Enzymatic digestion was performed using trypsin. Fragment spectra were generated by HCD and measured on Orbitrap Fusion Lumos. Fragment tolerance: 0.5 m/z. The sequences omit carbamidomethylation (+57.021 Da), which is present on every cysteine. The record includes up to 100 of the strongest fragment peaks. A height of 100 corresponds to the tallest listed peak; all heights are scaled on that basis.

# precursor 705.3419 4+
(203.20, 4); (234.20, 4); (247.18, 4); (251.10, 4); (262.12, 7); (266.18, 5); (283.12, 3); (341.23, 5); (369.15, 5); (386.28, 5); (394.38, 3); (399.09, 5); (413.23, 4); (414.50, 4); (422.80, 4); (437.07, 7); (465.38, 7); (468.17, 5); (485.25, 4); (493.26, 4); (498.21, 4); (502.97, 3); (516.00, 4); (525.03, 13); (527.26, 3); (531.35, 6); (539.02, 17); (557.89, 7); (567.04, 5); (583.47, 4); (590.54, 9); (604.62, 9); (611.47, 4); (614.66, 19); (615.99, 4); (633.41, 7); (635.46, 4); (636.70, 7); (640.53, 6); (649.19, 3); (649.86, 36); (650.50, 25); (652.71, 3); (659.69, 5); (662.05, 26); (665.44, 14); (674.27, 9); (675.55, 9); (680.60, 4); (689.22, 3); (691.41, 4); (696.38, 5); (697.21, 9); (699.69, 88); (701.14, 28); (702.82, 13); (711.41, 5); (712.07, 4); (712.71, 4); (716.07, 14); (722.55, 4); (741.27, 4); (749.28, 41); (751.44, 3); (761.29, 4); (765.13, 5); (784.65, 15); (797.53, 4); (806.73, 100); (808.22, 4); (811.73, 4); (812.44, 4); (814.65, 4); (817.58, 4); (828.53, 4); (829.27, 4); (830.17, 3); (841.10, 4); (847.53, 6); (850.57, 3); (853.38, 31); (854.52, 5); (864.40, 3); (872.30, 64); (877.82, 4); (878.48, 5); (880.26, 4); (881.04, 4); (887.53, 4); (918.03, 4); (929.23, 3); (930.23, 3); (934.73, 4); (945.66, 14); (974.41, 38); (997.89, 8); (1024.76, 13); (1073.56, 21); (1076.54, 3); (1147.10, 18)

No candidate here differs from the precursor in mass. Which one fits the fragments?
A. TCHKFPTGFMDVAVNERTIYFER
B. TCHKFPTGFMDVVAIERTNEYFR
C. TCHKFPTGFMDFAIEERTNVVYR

Candidate B. Count of matched b and y ions: 31 for A, 33 for B and 27 for C.

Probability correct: 99%
Interpreted peaks: 806.73: y13++, 699.69: y11++, 872.30: b7 or y14++, 749.28: y12++, 974.41: y16++, 649.86: y16+++ or y10++, 853.38: b15++ or y21+++, 701.14: prec-H2O++++, 662.05: b11++, 539.02: b9++, 945.66: y15++, 716.07: y18+++, 1024.76: y17++, 604.62: b10++, 674.27: b5, 262.12: b2, 399.09: b3, 485.25: y3, 829.27: y6, 1076.54: b9, 527.26: b4